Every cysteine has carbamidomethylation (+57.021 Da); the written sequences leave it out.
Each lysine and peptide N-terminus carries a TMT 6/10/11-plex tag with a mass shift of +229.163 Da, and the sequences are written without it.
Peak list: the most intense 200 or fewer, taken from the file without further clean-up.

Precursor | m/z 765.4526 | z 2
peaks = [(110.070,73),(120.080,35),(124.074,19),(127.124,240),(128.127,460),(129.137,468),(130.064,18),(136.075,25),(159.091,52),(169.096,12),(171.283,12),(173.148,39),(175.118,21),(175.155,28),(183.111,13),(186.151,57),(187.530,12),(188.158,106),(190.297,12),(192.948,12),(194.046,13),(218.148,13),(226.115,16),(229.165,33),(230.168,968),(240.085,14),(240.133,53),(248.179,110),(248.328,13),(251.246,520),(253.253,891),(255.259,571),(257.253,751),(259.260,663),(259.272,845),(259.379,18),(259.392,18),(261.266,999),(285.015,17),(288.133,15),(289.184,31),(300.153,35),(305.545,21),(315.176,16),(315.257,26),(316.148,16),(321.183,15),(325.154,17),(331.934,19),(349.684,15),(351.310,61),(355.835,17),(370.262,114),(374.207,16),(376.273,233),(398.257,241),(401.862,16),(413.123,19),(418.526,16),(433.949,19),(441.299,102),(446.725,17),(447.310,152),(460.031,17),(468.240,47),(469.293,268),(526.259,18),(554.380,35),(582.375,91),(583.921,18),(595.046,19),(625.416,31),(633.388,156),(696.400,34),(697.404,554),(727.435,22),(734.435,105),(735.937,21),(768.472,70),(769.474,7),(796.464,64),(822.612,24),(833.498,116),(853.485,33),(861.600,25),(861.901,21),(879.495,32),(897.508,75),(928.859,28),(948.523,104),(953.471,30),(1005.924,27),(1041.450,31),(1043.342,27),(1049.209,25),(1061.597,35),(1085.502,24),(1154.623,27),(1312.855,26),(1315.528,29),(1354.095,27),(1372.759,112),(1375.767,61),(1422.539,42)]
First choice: PAAIDVTWAK (near certain)
Chemical formula: C66[13C]8H118N14[15N]2O18
Precursor error: -7.4 ppm
Intensity explained: 39%
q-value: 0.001
Source protein: Hemicentin (MGAL_10B047027, A0A8B6FU41)
Position in protein: 2181-2190
Species: Mytilus galloprovincialis
Explained peaks:
  127.124 reporter
  128.127 reporter
  129.137 reporter
  159.091 imm(W)
  230.168 whole tag
  300.153 int. AID
  316.148 int. DVT
  370.262 a2
  376.273 y1
  398.257 b2
  441.299 a3
  447.310 y2
  469.293 b3
  554.380 a4
  582.375 b4
  633.388 y3
  697.404 b5
  734.435 y4
  768.472 a6
  769.474 a6 isotope
  796.464 b6
  833.498 y5
  897.508 b7
  948.523 y6
  1154.623 b9

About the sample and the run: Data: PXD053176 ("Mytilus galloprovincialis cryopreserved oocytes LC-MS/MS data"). Material from Mytilus galloprovincialis was analysed. Protein extraction, acetone precipitation, TCEP reduction, iodoacetamide alkylation, trypsin digestion, TMT10plex labelling, multiplexing and pre-fractionation into 8 fractions; LC-ESI-MS/MS on an LTQ Orbitrap Elite. Conditions of this sample: material: oocytes; multiplexed conditions: seawater control, DMSO 1.5 M, ethylene glycol 1.5 M, each cryoprotectant with flash freezing or monitored slow freezing; fraction: 7. Proteins were proteolysed with trypsin. Data acquired on LTQ Orbitrap Elite.